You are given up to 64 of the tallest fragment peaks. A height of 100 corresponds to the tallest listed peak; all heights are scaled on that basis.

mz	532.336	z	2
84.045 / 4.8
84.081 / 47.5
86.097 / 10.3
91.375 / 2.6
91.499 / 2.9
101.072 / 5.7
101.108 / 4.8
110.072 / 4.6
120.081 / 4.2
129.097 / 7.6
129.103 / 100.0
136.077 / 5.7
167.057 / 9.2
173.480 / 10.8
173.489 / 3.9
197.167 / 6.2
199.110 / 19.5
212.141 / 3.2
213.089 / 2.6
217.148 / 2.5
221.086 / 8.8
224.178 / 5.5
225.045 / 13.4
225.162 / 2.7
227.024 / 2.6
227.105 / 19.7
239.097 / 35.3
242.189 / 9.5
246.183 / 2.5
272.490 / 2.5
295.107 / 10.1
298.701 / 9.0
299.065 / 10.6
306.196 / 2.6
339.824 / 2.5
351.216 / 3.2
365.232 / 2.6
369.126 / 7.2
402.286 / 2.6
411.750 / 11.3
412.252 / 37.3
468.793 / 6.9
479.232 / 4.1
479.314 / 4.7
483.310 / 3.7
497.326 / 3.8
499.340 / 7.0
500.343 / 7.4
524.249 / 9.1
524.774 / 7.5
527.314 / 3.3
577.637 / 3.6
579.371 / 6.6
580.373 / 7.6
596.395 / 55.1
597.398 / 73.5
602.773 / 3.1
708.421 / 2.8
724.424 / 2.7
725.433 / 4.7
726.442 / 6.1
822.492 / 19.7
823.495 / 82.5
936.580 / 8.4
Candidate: KLPEPPRKV (0.99)
Calculated mass: 1062.6550 Da
Share of listed intensity explained: 26%
Cleavages seen: 6 of 8
From protein: Butyrophilin subfamily 3 member A3 (BTN3A3, O00478)
Protein's organism: Homo sapiens
What each peak is: immonium E-H2O at 84.045; immonium K-NH3 at 84.081; immonium L/I at 86.097; a_1 at 101.108; b_2-H2O at 224.178; b_2-NH3 at 225.162; b_2 at 242.189; y_2 at 246.183; y_5^2 at 298.701; y_3 at 402.286; y_7^2 at 411.750; y_4 at 499.340; y_5-NH3 at 579.371; y_5 at 596.395; y_6 at 725.433; y_7 at 822.492

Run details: Sample species: Homo sapiens. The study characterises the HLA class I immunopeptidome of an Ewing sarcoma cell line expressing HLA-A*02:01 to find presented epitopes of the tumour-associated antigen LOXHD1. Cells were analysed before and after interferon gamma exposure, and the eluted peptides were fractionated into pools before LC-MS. Sample details: run type: fraction series; strain: SK-N-MC expressing HLA-A*02:01; material: cells; health: Ewing sarcoma; treatment: interferon gamma; dose: 100 IU/mL; time: 24 h; extract: HLA class I peptides (bb7.2 immunoprecipitation); fraction: 3. Digestion protocol: none (no protease). MS2 spectra: HCD, acquired on Orbitrap Fusion.